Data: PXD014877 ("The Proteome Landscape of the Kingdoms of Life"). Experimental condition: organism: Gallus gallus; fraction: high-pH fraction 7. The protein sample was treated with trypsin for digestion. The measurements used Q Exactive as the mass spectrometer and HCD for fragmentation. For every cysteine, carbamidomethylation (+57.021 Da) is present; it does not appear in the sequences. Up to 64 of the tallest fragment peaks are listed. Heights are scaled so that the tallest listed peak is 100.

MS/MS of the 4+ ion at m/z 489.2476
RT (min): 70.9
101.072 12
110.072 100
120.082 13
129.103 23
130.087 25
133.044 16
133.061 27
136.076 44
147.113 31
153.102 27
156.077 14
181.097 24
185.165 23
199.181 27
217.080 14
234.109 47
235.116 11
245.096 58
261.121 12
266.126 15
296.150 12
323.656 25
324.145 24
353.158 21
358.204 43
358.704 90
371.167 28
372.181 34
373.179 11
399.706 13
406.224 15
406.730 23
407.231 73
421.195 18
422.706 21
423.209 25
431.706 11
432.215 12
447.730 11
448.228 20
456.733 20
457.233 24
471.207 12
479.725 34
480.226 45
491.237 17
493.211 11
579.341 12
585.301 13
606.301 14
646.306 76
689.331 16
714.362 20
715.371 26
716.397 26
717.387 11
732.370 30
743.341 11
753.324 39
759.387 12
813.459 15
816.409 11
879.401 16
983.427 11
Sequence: VLSHVNSGCQLLPQHQH
Match confidence: 0.70
Other contenders: none
Precursor neutral mass: 1952.961 Da
Fragment ions: 101.07 = Q immonium; 110.07 = H immonium; 133.04 = C(cam) immonium; 156.08 = y1; 185.17 = a2; 266.13 = y2-H2O; 323.66 = y5++; 421.20 = y3; 646.31 = y5; 759.39 = y6